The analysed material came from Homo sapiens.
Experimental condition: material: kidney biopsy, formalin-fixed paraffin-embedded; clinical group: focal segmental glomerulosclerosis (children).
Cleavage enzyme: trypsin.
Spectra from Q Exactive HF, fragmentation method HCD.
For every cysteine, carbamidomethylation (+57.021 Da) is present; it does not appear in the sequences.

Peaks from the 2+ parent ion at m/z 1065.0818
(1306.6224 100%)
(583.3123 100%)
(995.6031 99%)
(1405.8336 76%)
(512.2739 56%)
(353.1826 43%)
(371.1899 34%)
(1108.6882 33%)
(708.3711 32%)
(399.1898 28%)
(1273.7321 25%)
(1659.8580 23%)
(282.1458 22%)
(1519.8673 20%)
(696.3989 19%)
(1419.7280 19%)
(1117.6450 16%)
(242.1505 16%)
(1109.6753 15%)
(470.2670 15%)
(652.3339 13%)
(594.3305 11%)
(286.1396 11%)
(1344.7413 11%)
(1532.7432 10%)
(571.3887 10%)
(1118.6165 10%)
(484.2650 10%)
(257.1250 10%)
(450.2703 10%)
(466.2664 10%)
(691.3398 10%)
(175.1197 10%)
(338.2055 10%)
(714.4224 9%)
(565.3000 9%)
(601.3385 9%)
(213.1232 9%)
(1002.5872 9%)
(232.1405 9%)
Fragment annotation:
175.1197: y1 +R
571.3887: y5
1117.6450: y10
1273.7321: y12 +GV
1344.7413: y13 +A
1659.8580: y16 +SNN
371.1899: b4
470.2670: b5 +V
282.1458: b3-H2O
353.1826: b4-H2O
Candidate peptides:
#1 [+27.9949]-GLTAVSNNAGVDNFGLGLLLR: doubtful
Measured neutral mass: 2128.149 Da